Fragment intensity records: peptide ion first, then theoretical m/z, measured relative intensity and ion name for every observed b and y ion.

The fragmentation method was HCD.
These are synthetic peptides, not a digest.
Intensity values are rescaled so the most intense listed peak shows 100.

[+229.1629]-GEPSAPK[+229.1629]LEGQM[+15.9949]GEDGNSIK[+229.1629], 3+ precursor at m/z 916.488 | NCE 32
376.276 [57] <y1>
416.234 [100] <b2>
489.360 [14] <y2>
563.337 [29] <b7^2>
576.392 [14] <y3>
619.879 [29] <b8^2>
671.356 [29] <b5>
684.400 [71] <b9^2>
747.456 [86] <y5>
776.940 [29] <b11^2>
850.458 [14] <b12^2>
862.483 [29] <y6>
1001.004 [14] <b15^2>
1166.615 [14] <y18^2>

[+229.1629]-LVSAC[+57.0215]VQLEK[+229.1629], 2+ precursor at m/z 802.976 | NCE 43
343.254 [100] <b1>
376.276 [41] <y1>
442.323 [37] <b2>
505.318 [15] <y2>
529.355 [28] <b3>
600.392 [16] <b4>
618.402 [11] <y3>
746.461 [5] <y4>
760.422 [19] <b5>
845.529 [2] <y5>
859.491 [5] <b6>
987.549 [6] <b7>
1005.560 [1] <y6>
1100.634 [1] <b8>
1163.629 [1] <y8>

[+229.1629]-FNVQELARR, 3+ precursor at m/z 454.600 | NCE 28
175.119 [60] <y1>
201.632 [4] <y3^2>
258.174 [58] <y4^2>
322.696 [8] <y5^2>
331.220 [4] <y2>
377.239 [14] <b1>
386.725 [8] <y6^2>
402.257 [16] <y3>
436.259 [6] <y7^2>
491.282 [100] <b2>
493.281 [12] <y8^2>
515.341 [12] <y4>
590.350 [38] <b3>
594.340 [29] <b8^2>
644.384 [11] <y5>
718.409 [11] <b4>
847.451 [16] <b5>
960.535 [2] <b6>

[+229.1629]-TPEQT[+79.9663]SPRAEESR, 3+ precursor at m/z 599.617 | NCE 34
175.119 [16] <y1>
262.151 [100] <y2>
331.218 [29] <b1>
391.194 [6] <y3>
422.717 [12] <y7^2>
466.233 [28] <y8^2>
520.236 [3] <y4>
557.313 [36] <b3>
591.273 [9] <y5>